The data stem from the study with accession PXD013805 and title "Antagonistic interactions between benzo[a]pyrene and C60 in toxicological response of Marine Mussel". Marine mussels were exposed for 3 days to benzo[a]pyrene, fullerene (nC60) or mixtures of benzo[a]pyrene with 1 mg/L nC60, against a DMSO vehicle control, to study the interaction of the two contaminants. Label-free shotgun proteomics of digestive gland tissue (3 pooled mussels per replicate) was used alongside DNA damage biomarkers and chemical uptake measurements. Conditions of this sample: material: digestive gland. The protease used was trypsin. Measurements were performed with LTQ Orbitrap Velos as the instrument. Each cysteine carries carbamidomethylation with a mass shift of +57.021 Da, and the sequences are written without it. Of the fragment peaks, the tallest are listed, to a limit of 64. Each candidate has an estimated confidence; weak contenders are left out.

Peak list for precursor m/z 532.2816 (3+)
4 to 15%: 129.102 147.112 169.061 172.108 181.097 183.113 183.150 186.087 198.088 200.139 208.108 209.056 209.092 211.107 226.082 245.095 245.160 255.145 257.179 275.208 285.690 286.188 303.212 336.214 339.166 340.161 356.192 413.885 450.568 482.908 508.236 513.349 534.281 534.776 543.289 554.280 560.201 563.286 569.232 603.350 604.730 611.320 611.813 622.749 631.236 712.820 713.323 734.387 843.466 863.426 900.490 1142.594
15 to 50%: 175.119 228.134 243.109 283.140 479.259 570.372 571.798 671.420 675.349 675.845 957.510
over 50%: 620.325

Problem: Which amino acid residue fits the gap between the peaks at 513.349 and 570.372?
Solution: The separation is 57.023, consistent with glycine (G) at residue mass 57.021.

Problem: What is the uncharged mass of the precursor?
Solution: 1593.823 Da [(m/z − 1.00728) × 3].

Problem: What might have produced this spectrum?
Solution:
  INQPGQGGGDTGPLKR (99%)

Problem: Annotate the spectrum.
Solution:
  175.119 y1
  186.087 int. GQ
  200.139 a2
  211.107 b2-NH3
  228.134 b2
  243.109 int. NQ
  257.179 y4^2
  283.140 int. QPG
  285.690 y5^2
  286.188 y2-NH3
  303.212 y2
  336.214 y6^2
  339.166 b3-NH3
  340.161 int. NQP
  356.192 b3
  413.885 y13^3
  479.259 y10^2
  513.349 y4
  534.281 y11-H2O^2
  534.776 y11-NH3^2
  543.289 y11^2
  563.286 y12-NH3^2
  570.372 y5
  571.798 y12^2
  611.320 y13-H2O^2
  611.813 y13-NH3^2
  620.325 y13^2
  671.420 y6
  675.349 y14-H2O^2
  675.845 y14-NH3^2
  843.466 y8
  900.490 y9
  957.510 y10
  1142.594 y12